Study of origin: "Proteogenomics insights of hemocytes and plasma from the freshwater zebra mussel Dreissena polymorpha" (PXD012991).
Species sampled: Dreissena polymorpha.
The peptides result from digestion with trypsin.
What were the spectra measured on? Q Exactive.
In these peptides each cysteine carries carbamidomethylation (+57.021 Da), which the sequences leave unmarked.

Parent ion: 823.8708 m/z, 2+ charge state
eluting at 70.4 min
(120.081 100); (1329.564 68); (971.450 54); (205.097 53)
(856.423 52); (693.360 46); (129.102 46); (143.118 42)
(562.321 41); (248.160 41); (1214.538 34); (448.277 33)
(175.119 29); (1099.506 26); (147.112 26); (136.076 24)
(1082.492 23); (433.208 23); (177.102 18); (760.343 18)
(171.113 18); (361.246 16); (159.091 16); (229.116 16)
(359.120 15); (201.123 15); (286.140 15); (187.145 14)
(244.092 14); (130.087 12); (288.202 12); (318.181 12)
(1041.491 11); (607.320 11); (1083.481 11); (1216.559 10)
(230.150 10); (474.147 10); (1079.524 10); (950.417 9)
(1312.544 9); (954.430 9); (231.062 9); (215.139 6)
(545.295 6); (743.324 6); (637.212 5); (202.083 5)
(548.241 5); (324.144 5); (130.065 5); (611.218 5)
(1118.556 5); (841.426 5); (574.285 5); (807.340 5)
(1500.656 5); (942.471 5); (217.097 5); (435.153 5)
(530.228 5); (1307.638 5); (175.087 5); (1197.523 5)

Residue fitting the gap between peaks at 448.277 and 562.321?
The gap comes to 114.044. The residue that fits is asparagine (N), residue mass 114.043.

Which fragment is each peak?
y1 +K (147.112) | y2 +T (248.160) | y3 +L (361.246) | y4 +S (448.277) | y5 +N (562.321) | y6 +M (693.360) | y7 +Y (856.423) | y8 +D (971.450) | y9 +Q (1099.506) | y10 +D (1214.538) | y11 +D (1329.564) | b2 +FG (205.097) | b3 +I (318.181) | b4 +D (433.208) | b5 +D (548.241) | y1-18 (129.102) | y1-17 (130.087) | y2-18 (230.150) | y5-17 (545.295) | y8-17 (954.430) | y9-17 (1082.492) | y11-17 (1312.544) | b5-18 (530.228) | a2 (177.102) | int. GI-28 (143.118) | int. GI (171.113) | int. LT-28 (187.145) | int. SL (201.123) | int. NS (202.083) | int. LT (215.139) | int. ID (229.116) | int. DD (231.062) | int. DQ (244.092) | int. GID (286.140) | int. DDQ (359.120) | int. DDQD (474.147) | immonium F (120.081) | immonium Y (136.076)

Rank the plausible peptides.
FGIDDQDYMNSLTK [very strong]

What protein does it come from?
1-phosphatidylinositol-5-phosphate 4-kinase (DPMN_063419, A0A9D4CAY5), residues 104 to 117; the same sequence is also encoded elsewhere (other genes: 1).